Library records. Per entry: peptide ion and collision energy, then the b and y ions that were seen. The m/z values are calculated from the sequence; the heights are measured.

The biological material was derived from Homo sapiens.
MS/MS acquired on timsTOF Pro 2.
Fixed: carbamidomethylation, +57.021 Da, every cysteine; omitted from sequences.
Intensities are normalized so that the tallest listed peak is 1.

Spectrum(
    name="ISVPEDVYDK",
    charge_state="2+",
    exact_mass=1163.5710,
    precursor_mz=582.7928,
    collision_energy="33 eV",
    mz=[865.394,768.341,524.271,1051.494,300.192,964.462,425.203,639.298,201.123,262.140],
    rel=[1.000,0.275,0.261,0.186,0.159,0.127,0.102,0.102,0.085,0.071],
    label=["y7","y6","y4","y9","b3","y8","y3","y5","b2","y2"]
)

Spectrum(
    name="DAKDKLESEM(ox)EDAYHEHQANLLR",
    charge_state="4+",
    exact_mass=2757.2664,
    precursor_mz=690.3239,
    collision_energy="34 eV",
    mz=[851.485,714.426,490.767,889.881,430.193,401.287,559.297,426.246,558.288,798.382,640.828,887.447,954.402,800.415,586.367,871.899,980.527,979.937,733.860,582.266,676.347],
    rel=[1.000,0.539,0.507,0.496,0.431,0.428,0.428,0.412,0.383,0.323,0.318,0.264,0.261,0.245,0.205,0.197,0.183,0.146,0.137,0.127,0.127],
    label=["y7","y6","y8++","b15++","b4","y3","y9++","y7++","b5","y13++","y10++","b8","b16++","b7","y5","y14++","y8","y16++","y12++","b10++","y11++"]
)

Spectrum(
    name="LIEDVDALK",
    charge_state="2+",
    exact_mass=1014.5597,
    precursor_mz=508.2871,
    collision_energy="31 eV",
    mz=[789.399,260.197,471.245,660.356,545.329,902.483,756.377,446.261],
    rel=[1.000,0.314,0.247,0.237,0.235,0.157,0.146,0.101],
    label=["y7","y2","b4","y6","y5","y8","b7","y4"]
)

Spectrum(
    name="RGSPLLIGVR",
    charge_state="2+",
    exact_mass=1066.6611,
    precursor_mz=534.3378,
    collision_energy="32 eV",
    mz=[737.467,511.299,767.514,854.546,624.383,794.488,557.377,911.567,444.293,893.557,301.162],
    rel=[1.000,0.898,0.562,0.551,0.517,0.511,0.506,0.506,0.443,0.261,0.165],
    label=["b7","b5","y7","y8","b6","b8","y5","y9","y4","b9","b3"]
)

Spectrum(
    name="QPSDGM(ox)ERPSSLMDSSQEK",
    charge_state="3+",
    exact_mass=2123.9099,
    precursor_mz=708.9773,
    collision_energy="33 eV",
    mz=[950.407,917.378,824.345,693.305,849.377,578.278,1208.546,491.246,937.430],
    rel=[1.000,0.598,0.574,0.541,0.504,0.484,0.414,0.385,0.168],
    label=["y17++","b8","y7","y6","y15++","y5","y11","y4","y8"]
)

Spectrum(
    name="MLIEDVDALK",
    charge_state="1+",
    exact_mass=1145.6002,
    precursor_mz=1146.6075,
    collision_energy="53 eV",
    mz=[887.418,545.329,602.285,446.261,660.356,1000.502,816.381,902.483,701.354],
    rel=[1.000,0.722,0.717,0.672,0.589,0.505,0.444,0.383,0.167],
    label=["b8","y5","b5","y4","y6","b9","b7","y8","b6"]
)

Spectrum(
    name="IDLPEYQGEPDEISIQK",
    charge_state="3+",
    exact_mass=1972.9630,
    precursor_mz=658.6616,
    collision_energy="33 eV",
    mz=[703.844,929.494,816.891,229.118,717.414,731.361,916.441],
    rel=[1.000,0.812,0.693,0.673,0.540,0.421,0.346],
    label=["y12++","y8","y14++","b2","y6","b6","b8"]
)

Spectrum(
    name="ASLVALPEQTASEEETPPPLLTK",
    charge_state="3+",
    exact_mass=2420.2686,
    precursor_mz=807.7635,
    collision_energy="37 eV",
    mz=[371.229,442.266,765.487,555.350,1026.031,433.771,933.970,562.814,571.381,272.160,361.245,866.535,990.512,1124.620,652.403,668.434,474.329,995.577,1340.694],
    rel=[1.000,0.932,0.841,0.766,0.617,0.589,0.492,0.458,0.417,0.386,0.386,0.333,0.324,0.259,0.255,0.243,0.237,0.230,0.178],
    label=["b4","b5","y7","b6","y19++","y8++","y17++","y10++","y5","b3","y3","y8","y18++","y10","b7","y6","y4","y9","y12"]
)

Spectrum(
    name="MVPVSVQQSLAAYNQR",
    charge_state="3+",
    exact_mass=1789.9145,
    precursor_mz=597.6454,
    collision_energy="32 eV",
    mz=[651.321,580.284,639.333,722.358,231.116,1178.591,835.442,417.220,780.910,922.474,1050.533,956.487,514.269],
    rel=[1.000,0.679,0.586,0.414,0.383,0.309,0.302,0.278,0.275,0.237,0.182,0.158,0.141],
    label=["y5","y4","y11++","y6","b2","y10","y7","y3","y14++","y8","y9","b9","b5"]
)

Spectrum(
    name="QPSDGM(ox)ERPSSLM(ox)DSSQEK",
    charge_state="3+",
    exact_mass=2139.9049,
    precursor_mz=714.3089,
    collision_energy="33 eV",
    mz=[651.293,857.375,693.305,491.246,958.404,840.340,1040.456],
    rel=[1.000,0.873,0.726,0.663,0.663,0.535,0.344],
    label=["b12++","y15++","y6","y4","y17++","y7","y9"]
)

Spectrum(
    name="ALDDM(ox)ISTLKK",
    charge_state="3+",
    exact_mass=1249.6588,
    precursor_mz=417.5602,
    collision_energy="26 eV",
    mz=[689.456,576.372,489.340,533.776,1066.545,836.491],
    rel=[1.000,0.805,0.596,0.547,0.405,0.277],
    label=["y6","y5","y4","y9++","y9","y7"]
)

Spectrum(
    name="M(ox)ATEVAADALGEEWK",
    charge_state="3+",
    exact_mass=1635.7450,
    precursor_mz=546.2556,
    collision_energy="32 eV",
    mz=[648.299,619.276,548.238,690.313,876.377,462.235,761.383,591.277,449.170,320.127,832.420,333.192,805.340,947.447,1018.484,219.080],
    rel=[1.000,0.578,0.550,0.459,0.418,0.351,0.349,0.322,0.312,0.302,0.297,0.282,0.256,0.160,0.130,0.069],
    label=["y5","b6","b5","b7","b9","y3","y6","y4","b4","b3","y7","y2","b8","y8","y9","b2"]
)